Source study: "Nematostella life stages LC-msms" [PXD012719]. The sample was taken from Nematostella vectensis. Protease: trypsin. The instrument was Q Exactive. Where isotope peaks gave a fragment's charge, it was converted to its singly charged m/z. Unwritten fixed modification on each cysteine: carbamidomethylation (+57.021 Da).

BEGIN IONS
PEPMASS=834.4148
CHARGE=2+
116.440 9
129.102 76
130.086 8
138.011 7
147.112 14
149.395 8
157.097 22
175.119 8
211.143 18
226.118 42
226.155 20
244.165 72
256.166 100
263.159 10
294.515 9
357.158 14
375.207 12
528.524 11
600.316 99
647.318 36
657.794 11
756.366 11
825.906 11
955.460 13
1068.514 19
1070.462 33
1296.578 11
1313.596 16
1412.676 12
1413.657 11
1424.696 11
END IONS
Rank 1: GVVVDKDMSHPQMPK
Confidence in the match: 0.99
PTMs: none
Formula: C71H118N20O22S2
Calculated mass: 1666.8171 Da
Bond coverage: 9 of 14
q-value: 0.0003
Measured neutral mass: 1666.815 Da
Fragment annotation: 129.102 a2, 130.086 y1-17, 147.112 y1, 157.097 b2, 226.118 internal PQ, 226.155 y2-18, 244.165 y2, 256.166 b3, 357.158 internal PQM, 375.207 y3, 600.316 y5, 647.318 b12^2, 756.366 y13^2, 825.906 prec-17^2, 955.460 y8, 1068.514 b10, 1070.462 y9, 1296.578 y11-17, 1313.596 y11, 1412.676 y12